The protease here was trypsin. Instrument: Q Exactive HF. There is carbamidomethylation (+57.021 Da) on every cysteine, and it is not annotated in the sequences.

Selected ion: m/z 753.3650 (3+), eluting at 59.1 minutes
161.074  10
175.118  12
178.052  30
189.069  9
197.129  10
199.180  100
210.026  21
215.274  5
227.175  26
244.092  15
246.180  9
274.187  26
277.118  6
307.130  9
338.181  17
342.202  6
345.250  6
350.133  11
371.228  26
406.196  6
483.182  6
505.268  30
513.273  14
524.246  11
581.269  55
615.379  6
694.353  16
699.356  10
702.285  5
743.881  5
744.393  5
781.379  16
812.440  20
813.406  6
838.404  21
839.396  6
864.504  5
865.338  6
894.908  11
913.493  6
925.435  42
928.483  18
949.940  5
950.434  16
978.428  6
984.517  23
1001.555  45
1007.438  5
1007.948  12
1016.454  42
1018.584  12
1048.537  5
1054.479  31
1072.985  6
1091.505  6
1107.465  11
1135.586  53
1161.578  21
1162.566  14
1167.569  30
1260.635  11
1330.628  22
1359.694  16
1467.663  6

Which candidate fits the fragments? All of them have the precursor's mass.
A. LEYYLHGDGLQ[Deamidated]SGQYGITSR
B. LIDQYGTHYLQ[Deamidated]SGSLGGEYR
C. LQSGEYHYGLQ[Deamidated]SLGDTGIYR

The peptide is LIDQYGTHYLQ[Deamidated]SGSLGGEYR (B).

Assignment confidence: 0.99
Interpreted peaks: y_1 175.12, a_2 199.18, b_2 227.18, int(DQ) 244.09, y_2 338.18, b_3 342.20, int(GEY) 350.13, int(YLQ[Deamidated]) 406.20, y_4 524.25, y_5 581.27, y_6 694.35, y_7 781.38, y_8 838.40, b_15++ 839.40, y_16++ 894.91, y_9 925.44, y_17-H2O++ 949.94, y_17-NH3++ 950.43, y_18-H2O++ 1007.44, y_18-NH3++ 1007.95, y_18++ 1016.45, y_10 1054.48, y_19++ 1072.99, b_9 1091.51, y_11 1167.57, y_12 1330.63, y_13 1467.66